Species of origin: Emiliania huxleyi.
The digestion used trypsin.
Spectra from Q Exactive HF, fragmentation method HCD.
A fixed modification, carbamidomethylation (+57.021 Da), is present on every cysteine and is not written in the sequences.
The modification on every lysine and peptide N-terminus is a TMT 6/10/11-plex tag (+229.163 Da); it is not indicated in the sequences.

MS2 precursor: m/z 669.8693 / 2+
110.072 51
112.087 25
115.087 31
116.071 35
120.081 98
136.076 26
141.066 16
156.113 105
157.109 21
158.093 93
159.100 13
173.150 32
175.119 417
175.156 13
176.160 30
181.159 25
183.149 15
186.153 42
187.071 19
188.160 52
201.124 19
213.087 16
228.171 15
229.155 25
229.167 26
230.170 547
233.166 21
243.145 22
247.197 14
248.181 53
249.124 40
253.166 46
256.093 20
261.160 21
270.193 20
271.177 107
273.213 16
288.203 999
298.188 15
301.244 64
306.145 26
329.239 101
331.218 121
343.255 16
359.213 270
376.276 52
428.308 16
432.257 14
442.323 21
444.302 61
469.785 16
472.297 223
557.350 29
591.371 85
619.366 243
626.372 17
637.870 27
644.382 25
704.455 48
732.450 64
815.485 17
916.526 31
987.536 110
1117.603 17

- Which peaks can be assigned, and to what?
  175.12: y1 | 288.20: y2 | 359.21: b1 | 472.30: b2 | 619.37: b3 | 732.45: b4 | 157.11: y1-18 | 158.09: y1-17 | 270.19: y2-18 | 271.18: y2-17 | 916.53: y8-64 | 815.49: b5-64 | 987.54: b7-64 | 331.22: a1 | 444.30: a2 | 591.37: a3 | 704.46: a4 | 637.87: parent-64^2+ | 233.17: internal LF-28 | 261.16: internal LF | 112.09: imm R-17 | 120.08: imm F | 230.17: whole tag

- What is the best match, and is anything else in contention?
  ELFIM(ox)GDIR (0.99)

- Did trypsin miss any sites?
  No missed cleavages.

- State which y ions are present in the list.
  y1 and y2.